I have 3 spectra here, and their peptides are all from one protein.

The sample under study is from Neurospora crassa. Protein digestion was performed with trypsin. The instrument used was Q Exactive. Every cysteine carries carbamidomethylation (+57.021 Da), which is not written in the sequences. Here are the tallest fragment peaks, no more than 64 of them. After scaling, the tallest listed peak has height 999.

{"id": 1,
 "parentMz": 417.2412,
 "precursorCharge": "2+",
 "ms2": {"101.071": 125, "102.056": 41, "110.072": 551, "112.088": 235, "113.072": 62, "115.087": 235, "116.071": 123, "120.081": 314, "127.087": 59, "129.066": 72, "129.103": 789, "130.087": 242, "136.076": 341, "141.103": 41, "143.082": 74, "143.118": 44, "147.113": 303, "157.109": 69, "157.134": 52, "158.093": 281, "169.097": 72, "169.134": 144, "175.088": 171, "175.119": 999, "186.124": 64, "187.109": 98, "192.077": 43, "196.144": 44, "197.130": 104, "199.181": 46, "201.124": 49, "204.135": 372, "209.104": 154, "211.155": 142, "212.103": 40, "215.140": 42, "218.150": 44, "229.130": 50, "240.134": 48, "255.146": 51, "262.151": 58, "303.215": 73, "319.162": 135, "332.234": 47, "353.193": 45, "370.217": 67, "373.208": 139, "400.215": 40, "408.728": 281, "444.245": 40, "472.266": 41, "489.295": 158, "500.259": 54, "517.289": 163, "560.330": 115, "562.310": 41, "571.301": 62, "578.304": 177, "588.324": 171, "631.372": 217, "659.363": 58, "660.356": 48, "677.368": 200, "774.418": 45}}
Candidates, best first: {"RVNFAAR": "99%"}
Peak identities:
- y1, 175.119
- y5, 578.304
- y6, 677.368
- b3, 370.217
- b4, 517.289
- b5, 588.324
- b6, 659.363
- y1-H2O, 157.109
- y1-NH3, 158.093
- y2-NH3, 229.130
- b3-NH3, 353.193
- b4-NH3, 500.259
- b5-NH3, 571.301
- a4, 489.295
- a5, 560.330
- precursor-NH3++, 408.728
- Imm-R-NH3, 112.088
- Imm-F, 120.081

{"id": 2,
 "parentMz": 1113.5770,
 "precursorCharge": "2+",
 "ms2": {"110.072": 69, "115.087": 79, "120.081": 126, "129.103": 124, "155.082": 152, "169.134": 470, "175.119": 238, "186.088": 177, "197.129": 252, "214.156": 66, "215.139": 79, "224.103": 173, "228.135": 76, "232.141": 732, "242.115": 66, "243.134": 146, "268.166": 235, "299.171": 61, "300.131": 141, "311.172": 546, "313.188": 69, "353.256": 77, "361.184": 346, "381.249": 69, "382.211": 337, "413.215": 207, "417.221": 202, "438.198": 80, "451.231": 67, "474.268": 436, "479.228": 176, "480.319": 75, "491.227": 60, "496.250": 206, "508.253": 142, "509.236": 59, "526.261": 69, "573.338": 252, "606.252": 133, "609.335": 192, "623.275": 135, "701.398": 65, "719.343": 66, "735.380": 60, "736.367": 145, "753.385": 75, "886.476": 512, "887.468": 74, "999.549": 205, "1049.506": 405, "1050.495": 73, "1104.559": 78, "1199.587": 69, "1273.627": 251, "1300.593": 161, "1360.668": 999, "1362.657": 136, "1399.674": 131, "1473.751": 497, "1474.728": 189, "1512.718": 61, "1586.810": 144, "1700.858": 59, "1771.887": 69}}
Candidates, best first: {"GSPVNANLISCNLGQQVLEGR": "90%"}
Peak identities:
- y1, 175.119
- y2, 232.141
- y3, 361.184
- y4, 474.268
- y5, 573.338
- y6, 701.398
- y8, 886.476
- y9, 999.549
- y11, 1273.627
- y12, 1360.668
- y13, 1473.751
- y14, 1586.810
- y15, 1700.858
- y16, 1771.887
- b3, 242.115
- b6, 526.261
- b8, 753.385
- b3-H2O, 224.103
- b5-NH3, 438.198
- b6-H2O, 508.253
- b6-NH3, 509.236
- b7-NH3, 623.275
- b8-H2O, 735.380
- b8-NH3, 736.367
- precursor-H2O++, 1104.559
- internal PV-CO, 169.134
- internal NA, 186.088
- internal PV, 197.129
- internal LE-CO, 215.139
- internal NL, 228.135
- internal LE, 243.134
- internal ANL, 299.171
- internal NAN, 300.131
- internal PVN, 311.172
- internal PVNA, 382.211
- internal NANL, 413.215
- internal PVNAN, 496.250
- internal PVNANL, 609.335

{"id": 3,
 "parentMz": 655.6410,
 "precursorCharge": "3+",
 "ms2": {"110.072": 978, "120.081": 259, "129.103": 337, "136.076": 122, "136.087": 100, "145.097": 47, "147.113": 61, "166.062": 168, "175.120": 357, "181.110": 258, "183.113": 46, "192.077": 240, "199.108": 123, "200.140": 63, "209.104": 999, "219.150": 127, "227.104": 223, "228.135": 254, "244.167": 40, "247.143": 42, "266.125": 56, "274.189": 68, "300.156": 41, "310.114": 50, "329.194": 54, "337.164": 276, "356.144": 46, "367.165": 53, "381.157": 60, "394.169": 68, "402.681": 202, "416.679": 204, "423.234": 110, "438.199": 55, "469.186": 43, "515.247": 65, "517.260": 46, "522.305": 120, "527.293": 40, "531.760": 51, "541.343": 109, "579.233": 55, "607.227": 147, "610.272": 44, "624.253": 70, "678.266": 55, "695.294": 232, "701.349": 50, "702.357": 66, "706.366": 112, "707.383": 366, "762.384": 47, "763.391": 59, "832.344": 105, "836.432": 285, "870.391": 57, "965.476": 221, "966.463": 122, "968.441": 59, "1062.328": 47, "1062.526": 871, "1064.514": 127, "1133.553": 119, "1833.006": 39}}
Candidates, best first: {"AHQWGDHAPEEGQVTFR": "99%"}
Peak identities:
- y1, 175.120
- y3, 423.234
- y4, 522.305
- y6, 707.383
- y7, 836.432
- y8, 965.476
- y9, 1062.526
- y9++, 531.760
- y10, 1133.553
- b2, 209.104
- b3, 337.164
- b6, 695.294
- b7, 832.344
- b7++, 416.679
- y15-NH3++, 870.391
- b6-NH3, 678.266
- a2, 181.110
- internal PE-CO, 199.108
- internal QV-CO, 200.140
- internal PE, 227.104
- internal QV, 228.135
- internal HQ, 266.125
- internal GDH, 310.114
- internal PEE, 356.144
- Imm-H, 110.072
- Imm-F, 120.081

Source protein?
DNA-directed RNA polymerase subunit (NCU01638, F5HFM2).